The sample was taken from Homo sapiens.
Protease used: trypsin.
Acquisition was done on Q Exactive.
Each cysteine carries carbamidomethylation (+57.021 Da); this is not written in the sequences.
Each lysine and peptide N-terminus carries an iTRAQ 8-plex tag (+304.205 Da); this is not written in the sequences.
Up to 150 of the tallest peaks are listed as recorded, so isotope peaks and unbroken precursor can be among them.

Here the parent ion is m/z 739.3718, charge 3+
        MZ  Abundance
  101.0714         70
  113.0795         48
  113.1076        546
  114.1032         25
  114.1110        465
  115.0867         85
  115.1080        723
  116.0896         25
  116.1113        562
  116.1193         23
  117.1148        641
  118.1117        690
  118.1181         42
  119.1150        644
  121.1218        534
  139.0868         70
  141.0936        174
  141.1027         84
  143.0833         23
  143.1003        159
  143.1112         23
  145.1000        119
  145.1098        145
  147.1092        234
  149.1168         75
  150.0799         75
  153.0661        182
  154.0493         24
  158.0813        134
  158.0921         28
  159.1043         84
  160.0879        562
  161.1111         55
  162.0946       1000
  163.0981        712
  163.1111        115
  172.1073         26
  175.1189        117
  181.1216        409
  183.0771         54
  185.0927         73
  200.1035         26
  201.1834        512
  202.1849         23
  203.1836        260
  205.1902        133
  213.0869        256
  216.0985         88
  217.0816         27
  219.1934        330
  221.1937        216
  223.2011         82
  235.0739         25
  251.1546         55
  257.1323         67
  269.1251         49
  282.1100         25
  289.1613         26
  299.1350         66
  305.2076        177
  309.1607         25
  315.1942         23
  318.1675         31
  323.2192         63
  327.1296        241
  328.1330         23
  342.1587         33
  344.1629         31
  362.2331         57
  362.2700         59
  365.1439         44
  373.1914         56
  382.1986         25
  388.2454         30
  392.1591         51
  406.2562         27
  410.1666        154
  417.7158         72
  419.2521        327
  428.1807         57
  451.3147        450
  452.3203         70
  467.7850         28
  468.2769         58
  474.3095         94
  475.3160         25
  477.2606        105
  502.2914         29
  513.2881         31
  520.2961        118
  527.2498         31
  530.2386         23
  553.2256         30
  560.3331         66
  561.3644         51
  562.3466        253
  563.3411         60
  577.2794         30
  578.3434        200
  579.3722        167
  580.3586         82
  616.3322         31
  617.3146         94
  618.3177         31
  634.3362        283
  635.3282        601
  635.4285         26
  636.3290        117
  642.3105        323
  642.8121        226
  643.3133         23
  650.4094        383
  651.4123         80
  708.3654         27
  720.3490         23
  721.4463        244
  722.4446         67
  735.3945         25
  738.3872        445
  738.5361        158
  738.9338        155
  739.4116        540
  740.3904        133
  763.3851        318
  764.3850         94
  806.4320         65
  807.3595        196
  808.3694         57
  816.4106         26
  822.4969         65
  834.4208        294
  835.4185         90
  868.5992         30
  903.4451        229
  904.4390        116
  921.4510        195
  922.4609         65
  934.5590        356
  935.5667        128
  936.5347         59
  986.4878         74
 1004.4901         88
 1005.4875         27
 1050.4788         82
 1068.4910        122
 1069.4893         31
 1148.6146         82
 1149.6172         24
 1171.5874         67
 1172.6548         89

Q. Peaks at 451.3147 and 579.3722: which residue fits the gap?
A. Gap: 128.0575 | Match: glutamine (Q) | Residue mass: 128.0586

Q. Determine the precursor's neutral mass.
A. Using (m/z − 1.00728) × 3, the mass is 2215.094 Da.

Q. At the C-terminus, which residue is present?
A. Lysine [K].

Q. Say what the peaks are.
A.
451.3147  y1+
579.3722  y2+
650.4094  y3+
721.4463  y4+
822.4969  y5+
936.5347  y6+
1148.6146  y8+
419.2521  b1+
520.2961  b2+
635.3282  b3+
763.3851  b4+
834.4208  b5+
921.4510  b6+
1068.4910  b7+
561.3644  y2-H2O+
562.3466  y2-NH3+
502.2914  b2-H2O+
617.3146  b3-H2O+
816.4106  b5-H2O+
903.4451  b6-H2O+
1004.4901  b7-CH4SO+
1050.4788  b7-H2O+
327.1296  internal PDN
101.0714  Q immonium
113.1076  reporter
114.1032  reporter
114.1110  reporter
115.1080  reporter
116.1113  reporter
116.1193  reporter
117.1148  reporter
118.1117  reporter
118.1181  reporter
119.1150  reporter
121.1218  reporter
328.1330  internal PDN isotope
452.3203  y1+ isotope
618.3177  b3-H2O+ isotope
636.3290  b3+ isotope
651.4123  y3+ isotope
722.4446  y4+ isotope
764.3850  b4+ isotope
835.4185  b5+ isotope
922.4609  b6+ isotope
1005.4875  b7-CH4SO+ isotope
1069.4893  b7+ isotope
1149.6172  y8+ isotope

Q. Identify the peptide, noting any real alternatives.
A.
- NTDQASM[Oxidation]PDNTAAQK (prob. 0.99)

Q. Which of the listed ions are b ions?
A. b1, b2, b3, b4, b5, b6 and b7.

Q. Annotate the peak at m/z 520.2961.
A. m/z 520.2961 corresponds to b2+, i.e. the first 2 residues (NT), charge 1+.

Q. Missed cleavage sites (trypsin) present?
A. There are none.

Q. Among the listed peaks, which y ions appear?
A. y1, y2, y3, y4, y5, y6 and y8.